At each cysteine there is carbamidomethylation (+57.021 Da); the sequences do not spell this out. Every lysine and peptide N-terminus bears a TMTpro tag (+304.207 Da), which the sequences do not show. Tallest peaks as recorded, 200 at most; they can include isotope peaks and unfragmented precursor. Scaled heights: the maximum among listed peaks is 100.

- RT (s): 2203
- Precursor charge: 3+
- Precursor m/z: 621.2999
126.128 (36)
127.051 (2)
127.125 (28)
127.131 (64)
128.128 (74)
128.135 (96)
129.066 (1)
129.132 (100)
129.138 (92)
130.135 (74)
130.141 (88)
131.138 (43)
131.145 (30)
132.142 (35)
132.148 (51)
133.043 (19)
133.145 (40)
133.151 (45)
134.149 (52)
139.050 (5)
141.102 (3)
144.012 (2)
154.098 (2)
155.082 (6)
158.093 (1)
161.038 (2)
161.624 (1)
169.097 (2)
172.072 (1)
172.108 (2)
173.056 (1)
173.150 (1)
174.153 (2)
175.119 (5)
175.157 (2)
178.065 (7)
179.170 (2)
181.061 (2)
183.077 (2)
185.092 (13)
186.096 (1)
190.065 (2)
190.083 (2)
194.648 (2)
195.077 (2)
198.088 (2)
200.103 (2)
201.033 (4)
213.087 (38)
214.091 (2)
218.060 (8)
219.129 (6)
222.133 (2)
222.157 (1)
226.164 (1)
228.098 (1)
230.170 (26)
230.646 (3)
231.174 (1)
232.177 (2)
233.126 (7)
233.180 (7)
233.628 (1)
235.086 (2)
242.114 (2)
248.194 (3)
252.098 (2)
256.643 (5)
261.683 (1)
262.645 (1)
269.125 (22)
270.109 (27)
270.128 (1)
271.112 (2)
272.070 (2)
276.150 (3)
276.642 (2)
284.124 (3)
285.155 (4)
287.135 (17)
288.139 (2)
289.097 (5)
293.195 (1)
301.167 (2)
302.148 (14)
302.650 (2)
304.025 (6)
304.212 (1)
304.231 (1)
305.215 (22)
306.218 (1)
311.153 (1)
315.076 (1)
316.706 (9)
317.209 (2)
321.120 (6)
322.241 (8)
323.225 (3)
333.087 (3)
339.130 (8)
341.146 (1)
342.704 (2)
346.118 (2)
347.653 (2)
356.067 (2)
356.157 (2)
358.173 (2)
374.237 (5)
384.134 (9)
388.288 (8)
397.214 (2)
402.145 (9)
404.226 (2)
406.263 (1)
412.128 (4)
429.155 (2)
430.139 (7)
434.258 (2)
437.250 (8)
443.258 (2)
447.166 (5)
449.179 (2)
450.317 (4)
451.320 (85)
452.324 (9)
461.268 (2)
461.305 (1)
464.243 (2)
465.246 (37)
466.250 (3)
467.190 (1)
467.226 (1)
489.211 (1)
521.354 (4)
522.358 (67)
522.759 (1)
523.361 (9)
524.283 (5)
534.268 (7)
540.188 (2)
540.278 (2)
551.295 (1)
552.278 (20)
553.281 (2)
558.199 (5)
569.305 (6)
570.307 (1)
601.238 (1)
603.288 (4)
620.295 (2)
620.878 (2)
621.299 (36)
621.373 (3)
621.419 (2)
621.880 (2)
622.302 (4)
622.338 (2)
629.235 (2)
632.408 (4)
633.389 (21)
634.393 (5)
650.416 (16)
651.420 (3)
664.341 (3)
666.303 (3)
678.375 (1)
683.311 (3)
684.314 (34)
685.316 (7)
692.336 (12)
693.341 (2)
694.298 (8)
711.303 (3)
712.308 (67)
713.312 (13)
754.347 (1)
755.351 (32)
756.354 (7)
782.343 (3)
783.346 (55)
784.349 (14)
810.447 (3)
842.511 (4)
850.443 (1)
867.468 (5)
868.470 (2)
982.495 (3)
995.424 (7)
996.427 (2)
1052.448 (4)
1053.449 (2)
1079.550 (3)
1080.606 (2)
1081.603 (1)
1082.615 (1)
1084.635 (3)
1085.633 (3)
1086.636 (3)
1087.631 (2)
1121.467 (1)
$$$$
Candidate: CSCAPDGCQAK, 99%
Elemental formula: C62[13C]14H126N18[15N]4O25S3
Matched intensity: 81%
Cleavages seen: 10 of 10
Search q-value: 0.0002
Protein match: Alanine--glyoxylate aminotransferase 2, mitochondrial (Agxt2, Q64565)
Protein positions: 250-260
Organism: Rattus norvegicus
Measured neutral mass: 1860.878 Da
Fragment assignments: 129.132 = reporter, 128.135 = reporter, 129.138 = reporter, 130.141 = reporter, 451.320 = y1, 130.135 = reporter, 128.128 = reporter, 712.308 = b3, 522.358 = y2, 127.131 = reporter, 783.346 = b4, 134.149 = reporter, 132.148 = reporter, 133.151 = reporter, 131.138 = reporter, 133.145 = reporter, 213.087 = int PD, 465.246 = b1, 621.299 = prec+++, 126.128 = reporter, 132.142 = reporter, 684.314 = a3, 755.351 = a4, 131.145 = reporter, 127.125 = reporter, 270.109 = int PDG, 305.215 = whole tag, 633.389 = y3-NH3, 552.278 = b2, 133.043 = imm C(cam), 650.416 = y3, 784.349 = b4 isotope, 713.312 = b3 isotope, 185.092 = int PD-CO, 452.324 = y1 isotope, 523.361 = y2 isotope, 694.298 = b3-H2O, 437.250 = a1, 218.060 = int GC, 756.354 = a4 isotope, 430.139 = int PDGC, 534.268 = b2-H2O, 995.424 = b6, 685.316 = a3 isotope, 289.097 = int CQ, 634.393 = y3-NH3 isotope, 867.468 = y5, 524.283 = a2, 558.199 = int PDGCQ, 1052.448 = b7, 632.408 = y3-H2O, 466.250 = b1 isotope, 982.495 = y6, 141.102 = int AP-CO, 284.124 = int APD, 333.087 = int DGC, 810.447 = y4, 1079.550 = y7, 651.420 = y3 isotope, 200.103 = int QA, 553.281 = b2 isotope, 397.214 = y4-NH3++, 346.118 = int GCQ, 996.427 = b6 isotope, 540.278 = y7++, 271.112 = int PDG isotope, 214.091 = int PD isotope, 190.065 = int GC-CO, 629.235 = int PDGCQA, 169.097 = int AP, 868.470 = y5 isotope, 172.108 = int QA-CO, 1053.449 = b7 isotope, 850.443 = y5-NH3, 226.164 = y1++, 306.218 = whole tag isotope, 173.056 = int DG, 341.146 = int APDG, 261.683 = y2++, 186.096 = int PD-CO isotope

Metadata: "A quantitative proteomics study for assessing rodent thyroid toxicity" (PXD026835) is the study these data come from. This sample is of Rattus norvegicus origin. Tissue lysed in RIPA buffer with inhibitors; SP3 digestion with trypsin; TMTpro 16-plex labelling; two fractions; nano-LC (UltiMate 3000, NanoMate ESI) on Q Exactive HF, top-15 data-dependent acquisition. Recorded for this sample: strain: Wistar (RjHan:WI), male; material: liver; fraction: 1. Peptides were produced with trypsin as the protease. The instrument in this experiment was Q Exactive HF; ions were fragmented by HCD.